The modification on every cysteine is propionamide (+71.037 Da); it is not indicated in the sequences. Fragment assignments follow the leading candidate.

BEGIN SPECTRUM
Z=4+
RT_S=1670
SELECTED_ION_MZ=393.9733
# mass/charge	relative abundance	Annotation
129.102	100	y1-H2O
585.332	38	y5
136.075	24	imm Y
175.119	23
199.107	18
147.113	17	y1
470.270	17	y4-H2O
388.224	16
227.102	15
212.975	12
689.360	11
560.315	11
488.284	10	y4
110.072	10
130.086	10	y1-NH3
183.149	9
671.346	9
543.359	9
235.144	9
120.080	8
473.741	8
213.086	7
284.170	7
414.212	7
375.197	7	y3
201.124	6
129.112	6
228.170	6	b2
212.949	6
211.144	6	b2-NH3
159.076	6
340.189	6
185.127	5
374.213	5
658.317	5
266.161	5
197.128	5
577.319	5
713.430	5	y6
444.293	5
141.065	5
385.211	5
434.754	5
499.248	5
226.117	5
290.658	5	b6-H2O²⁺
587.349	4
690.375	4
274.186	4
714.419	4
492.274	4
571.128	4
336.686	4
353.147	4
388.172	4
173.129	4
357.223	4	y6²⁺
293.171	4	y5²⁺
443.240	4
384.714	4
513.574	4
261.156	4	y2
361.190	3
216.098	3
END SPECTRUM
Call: VKPDGTYVKPLNNK
Estimated confidence: confident
Modified residues: none; Chemical formula: C71H117N19O21; Calculated mass: 1571.8671 Da; Precursor error: -1.9 ppm; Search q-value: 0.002; Protein: Peroxisomal acyl-coenzyme A oxidase 1 (ACOX1, Q3SZP5); Location: 259-272; Organism: Bos taurus; Neutral mass: 1571.864 Da; Residues whose order the peaks leave open: V1-K2, P3-V8

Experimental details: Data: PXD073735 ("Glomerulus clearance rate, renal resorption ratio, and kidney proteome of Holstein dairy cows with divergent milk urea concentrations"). Organism of origin: Bos taurus. Sample details: strain: German Holstein; material: kidney cortex and medulla; medium: total mixed ration, 15% crude protein. Digest: trypsin. Instrument = Q Exactive HF.